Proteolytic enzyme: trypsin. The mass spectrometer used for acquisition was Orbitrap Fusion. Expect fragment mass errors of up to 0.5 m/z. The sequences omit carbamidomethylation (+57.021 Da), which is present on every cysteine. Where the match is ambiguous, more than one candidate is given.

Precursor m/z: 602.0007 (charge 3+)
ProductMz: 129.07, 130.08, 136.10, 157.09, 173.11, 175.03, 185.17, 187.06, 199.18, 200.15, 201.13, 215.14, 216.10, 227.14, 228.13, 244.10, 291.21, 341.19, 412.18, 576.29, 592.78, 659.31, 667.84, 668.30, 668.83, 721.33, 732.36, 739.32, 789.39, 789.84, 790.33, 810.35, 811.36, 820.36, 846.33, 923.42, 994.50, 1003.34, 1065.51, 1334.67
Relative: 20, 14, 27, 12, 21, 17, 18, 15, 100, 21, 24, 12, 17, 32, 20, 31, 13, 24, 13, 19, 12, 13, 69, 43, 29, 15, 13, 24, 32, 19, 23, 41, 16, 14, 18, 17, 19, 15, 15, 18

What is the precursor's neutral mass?
1802.980 Da [(m/z − 1.00728) × 3].

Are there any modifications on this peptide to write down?
No, nothing to report.

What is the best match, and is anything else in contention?
1. IINEPTAAALAFGMEKK (confidence 90%)

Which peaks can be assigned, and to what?
923.42: y8+
1334.67: y13+
667.84: y13++
732.36: y14++
789.39: y15++
846.33: y16++
227.14: b2+
341.19: b3+
668.30: b6+
129.07: y1-H2O+
820.36: b16-H2O++
199.18: a2+
659.31: y13-NH3++ or y13-H2O++
721.33: b7-H2O+ or y6-H2O+
739.32: y6+ or b7+
810.35: y7+ or b8+
994.50: y9+ or b10+
1065.51: y10+ or b11+